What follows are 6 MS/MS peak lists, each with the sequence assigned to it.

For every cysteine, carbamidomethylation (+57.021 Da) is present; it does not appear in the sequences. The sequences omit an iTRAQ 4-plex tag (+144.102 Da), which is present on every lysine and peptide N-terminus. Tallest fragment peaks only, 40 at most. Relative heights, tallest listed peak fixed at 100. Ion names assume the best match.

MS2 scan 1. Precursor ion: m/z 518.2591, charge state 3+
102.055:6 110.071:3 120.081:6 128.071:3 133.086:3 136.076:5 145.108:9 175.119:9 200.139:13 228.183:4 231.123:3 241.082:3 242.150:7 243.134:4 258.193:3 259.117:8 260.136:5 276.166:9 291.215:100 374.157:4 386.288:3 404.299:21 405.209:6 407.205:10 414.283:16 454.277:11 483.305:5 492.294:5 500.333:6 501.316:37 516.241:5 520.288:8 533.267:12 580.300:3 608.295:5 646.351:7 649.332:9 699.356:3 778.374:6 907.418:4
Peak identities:
175.12	y1
276.17	y2
405.21	y3
533.27	y4
646.35	y5
260.14	b1
407.21	b2
520.29	b3
649.33	b4
778.37	b5
907.42	b6
516.24	y4-NH3
492.29	a3
102.06	E immonium
120.08	F immonium
145.11	intact tag
Putative peptide: DFLEEELQETR
Reliability: 0.99
Chemical formula: C64[13C]3H105N16[15N]O25; Theoretical neutral mass: 1551.7539 Da; Cleavages seen: 10 of 10; Source protein: Uncharacterized protein C6orf163 homolog (Gm136, Q3V037); Protein positions: 276-286; Precursor neutral mass: 1551.755 Da

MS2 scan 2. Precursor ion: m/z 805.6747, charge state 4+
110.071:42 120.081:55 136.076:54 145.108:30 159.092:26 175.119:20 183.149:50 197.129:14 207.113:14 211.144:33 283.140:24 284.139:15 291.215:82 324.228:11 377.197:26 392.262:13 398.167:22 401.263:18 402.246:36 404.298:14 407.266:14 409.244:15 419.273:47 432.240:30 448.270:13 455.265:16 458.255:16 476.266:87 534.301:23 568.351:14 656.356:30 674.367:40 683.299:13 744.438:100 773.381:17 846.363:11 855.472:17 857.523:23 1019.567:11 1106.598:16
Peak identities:
291.22	y1
419.27	y2
534.30	y3
744.44	y5
1019.57	y7
1106.60	y8
377.20	b2
476.27	b3
674.37	b5
401.26	y2-H2O
402.25	y2-NH3
855.47	y6-NH3
458.26	b3-H2O
656.36	b5-H2O
448.27	a3
183.15	int. PI-CO
197.13	int. VP
211.14	int. PI
283.14	int. PGQ
324.23	int. PIL
398.17	int. PGQD
120.08	F immonium
136.08	Y immonium
145.11	intact tag
Putative peptide: MTVPTPGQDGVEYPILTAVSFQPLDQK
Reliability: 0.90
Chemical formula: C140[13C]6H231N33[15N]2O44S; Theoretical neutral mass: 3218.6777 Da; Cleavages seen: 9 of 26; Source protein: Leucine rich repeat containing 37A (Lrrc37a, B1AWG4); Protein positions: 1329-1355; Precursor neutral mass: 3218.670 Da

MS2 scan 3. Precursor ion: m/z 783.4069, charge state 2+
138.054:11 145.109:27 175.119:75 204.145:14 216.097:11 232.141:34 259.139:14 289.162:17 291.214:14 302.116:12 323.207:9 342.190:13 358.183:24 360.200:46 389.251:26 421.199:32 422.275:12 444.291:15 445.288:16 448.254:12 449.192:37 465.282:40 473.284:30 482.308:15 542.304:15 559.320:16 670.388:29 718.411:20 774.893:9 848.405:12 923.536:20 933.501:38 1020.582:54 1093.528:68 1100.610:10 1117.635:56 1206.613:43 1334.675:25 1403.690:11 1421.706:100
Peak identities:
175.12	y1
389.25	y3
718.41	y6
933.50	y8
1093.53	y9
1206.61	y10
1334.68	y11
232.14	b1
360.20	b2
473.28	b3
848.41	b6
259.14	y2-NH3
342.19	b2-H2O
204.15	a1
445.29	a3
774.89	parent-NH3++
216.10	int. SQ
145.11	intact tag
Putative peptide: SQLCSQSLEITR
Reliability: 0.99
Chemical formula: C61[13C]3H112N19[15N]O23S; Theoretical neutral mass: 1564.8001 Da; Cleavages seen: 7 of 11; Source protein: General vesicular transport factor p115 (Uso1, Q9Z1Z0); Protein positions: 799-810; Precursor neutral mass: 1564.799 Da

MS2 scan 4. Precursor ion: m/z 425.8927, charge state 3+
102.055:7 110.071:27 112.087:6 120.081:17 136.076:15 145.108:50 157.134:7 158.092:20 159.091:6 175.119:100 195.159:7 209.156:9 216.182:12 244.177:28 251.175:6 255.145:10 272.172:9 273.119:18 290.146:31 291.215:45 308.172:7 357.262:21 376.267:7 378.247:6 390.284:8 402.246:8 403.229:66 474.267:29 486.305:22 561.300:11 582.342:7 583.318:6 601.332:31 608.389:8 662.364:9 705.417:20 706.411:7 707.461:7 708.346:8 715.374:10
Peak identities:
175.12	y1
290.15	y2
403.23	y3
474.27	y4
561.30	y5
244.18	b1
357.26	b2
486.31	b3
601.33	b4
715.37	b5
158.09	y1-NH3
273.12	y2-NH3
583.32	b4-H2O
216.18	a1
102.06	E immonium
112.09	R-NH3 immonium
145.11	intact tag
Putative peptide: VLEDNSALDR
Reliability: 0.99
Chemical formula: C50[13C]3H90N15[15N]O20; Theoretical neutral mass: 1274.6588 Da; Cleavages seen: 9 of 9; Source protein: Dipeptidyl peptidase 4 (Dpp4, P28843); Protein positions: 487-496; Precursor neutral mass: 1274.656 Da

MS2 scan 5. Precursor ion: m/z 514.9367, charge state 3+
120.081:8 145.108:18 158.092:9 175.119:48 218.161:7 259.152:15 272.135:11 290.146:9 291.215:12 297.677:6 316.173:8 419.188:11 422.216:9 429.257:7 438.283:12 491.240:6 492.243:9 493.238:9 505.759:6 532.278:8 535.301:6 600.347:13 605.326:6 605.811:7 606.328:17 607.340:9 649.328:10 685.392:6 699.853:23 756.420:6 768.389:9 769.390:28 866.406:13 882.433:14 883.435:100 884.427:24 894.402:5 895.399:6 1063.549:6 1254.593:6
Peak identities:
175.12	y1
290.15	y2
419.19	y3
1063.55	y8
532.28	y8++
605.81	y9++
649.33	y10++
158.09	y1-NH3
272.14	y2-H2O
218.16	a1
120.08	F immonium
145.11	intact tag
Putative peptide: TSFGSLKDEDR
Reliability: 0.99
Chemical formula: C60[13C]6H107N17[15N]2O23; Theoretical neutral mass: 1541.7929 Da; Cleavages seen: 6 of 10; Source protein: NADH dehydrogenase [ubiquinone] flavoprotein 1, mitochondrial (Ndufv1, Q91YT0); Protein positions: 30-40; Precursor neutral mass: 1541.788 Da

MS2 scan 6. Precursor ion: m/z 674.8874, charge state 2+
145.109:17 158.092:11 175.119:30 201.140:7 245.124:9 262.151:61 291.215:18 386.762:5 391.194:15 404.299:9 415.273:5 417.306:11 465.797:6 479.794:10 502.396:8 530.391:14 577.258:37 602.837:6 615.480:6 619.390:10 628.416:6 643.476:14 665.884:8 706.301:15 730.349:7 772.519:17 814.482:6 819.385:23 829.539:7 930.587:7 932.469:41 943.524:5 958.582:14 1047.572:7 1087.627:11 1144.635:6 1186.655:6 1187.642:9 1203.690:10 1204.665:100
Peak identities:
175.12	y1
262.15	y2
391.19	y3
577.26	y5
706.30	y6
819.39	y7
932.47	y8
417.31	b1
530.39	b2
643.48	b3
772.52	b4
386.76	b4++
829.54	b5
415.27	b5++
958.58	b6
479.79	b6++
1087.63	b7
158.09	y1-NH3
245.12	y2-NH3
502.40	a2
615.48	a3
930.59	a6
665.88	parent-H2O++
145.11	intact tag
Putative peptide: KLLEGEESR
Reliability: 0.99
Chemical formula: C52[13C]6H101N15[15N]2O19; Theoretical neutral mass: 1347.7602 Da; Cleavages seen: 8 of 8; Precursor neutral mass: 1347.760 Da

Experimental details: The sample derives from Mus musculus. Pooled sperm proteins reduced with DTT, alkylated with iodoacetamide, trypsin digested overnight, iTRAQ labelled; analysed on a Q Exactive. Experimental condition: material: sperm; itraq mix: Cmtm4 knockout and wild type. Proteins were cut into peptides with trypsin. What were the spectra measured on? Q Exactive.